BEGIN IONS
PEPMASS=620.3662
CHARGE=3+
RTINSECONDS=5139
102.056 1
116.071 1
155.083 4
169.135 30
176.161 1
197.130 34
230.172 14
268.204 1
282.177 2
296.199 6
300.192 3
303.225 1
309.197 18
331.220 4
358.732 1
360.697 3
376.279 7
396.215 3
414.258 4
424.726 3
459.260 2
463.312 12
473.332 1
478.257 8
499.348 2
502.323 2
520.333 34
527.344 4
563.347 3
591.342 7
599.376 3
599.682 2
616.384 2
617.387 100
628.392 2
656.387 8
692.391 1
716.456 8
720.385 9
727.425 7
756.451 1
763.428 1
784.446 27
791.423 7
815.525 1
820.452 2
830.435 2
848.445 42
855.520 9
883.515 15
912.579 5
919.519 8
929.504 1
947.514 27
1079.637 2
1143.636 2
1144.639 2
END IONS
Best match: [TMT6plex]-TM[Oxidation]IEAGVPVVPGSK[TMT6plex]
Confidence: 99%
Calculated mass: 1858.0640 Da | Precursor mass error: +6.9 ppm | Share of listed intensity explained: 93% | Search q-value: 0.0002 | Observed mass: 1858.077 Da | Stretches of unproven order: none
Peak identities: 102.056 -> E immonium, 155.083 -> int PG, 169.135 -> int VP-CO, 197.130 -> int VP, 230.172 -> cleaved tag, 296.199 -> int VPV, 300.192 -> y4-H2O++, 303.225 -> a1, 309.197 -> y4++, 331.220 -> b1, 358.732 -> y5++, 376.279 -> y1, 414.258 -> b2-CH4SO, 463.312 -> y2, 478.257 -> b2, 502.323 -> y3-H2O, 520.333 -> y3, 527.344 -> b3-CH4SO, 563.347 -> a3, 591.342 -> b3, 599.376 -> y4-H2O, 617.387 -> y4, 656.387 -> b4-CH4SO, 692.391 -> a4, 716.456 -> y5, 720.385 -> b4, 727.425 -> b5-CH4SO, 763.428 -> a5, 784.446 -> b6-CH4SO, 791.423 -> b5, 815.525 -> y6, 820.452 -> a6, 830.435 -> b6-H2O, 848.445 -> b6, 883.515 -> b7-CH4SO, 912.579 -> y7, 919.519 -> a7, 929.504 -> b7-H2O, 947.514 -> b7, 1079.637 -> b9-CH4SO, 1143.636 -> b9, 1144.639 -> b9 M+1

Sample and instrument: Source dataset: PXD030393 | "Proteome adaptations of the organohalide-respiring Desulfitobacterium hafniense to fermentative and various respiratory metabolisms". Material from Desulfitobacterium hafniense DCB-2 was analysed. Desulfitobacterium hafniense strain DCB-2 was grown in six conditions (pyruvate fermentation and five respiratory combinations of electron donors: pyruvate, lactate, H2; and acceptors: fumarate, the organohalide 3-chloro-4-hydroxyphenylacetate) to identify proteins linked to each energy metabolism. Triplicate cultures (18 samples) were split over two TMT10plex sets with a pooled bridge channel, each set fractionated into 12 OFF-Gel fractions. Proteolysis: trypsin. Instrument used: Orbitrap Fusion Lumos. Fragmentation used: HCD.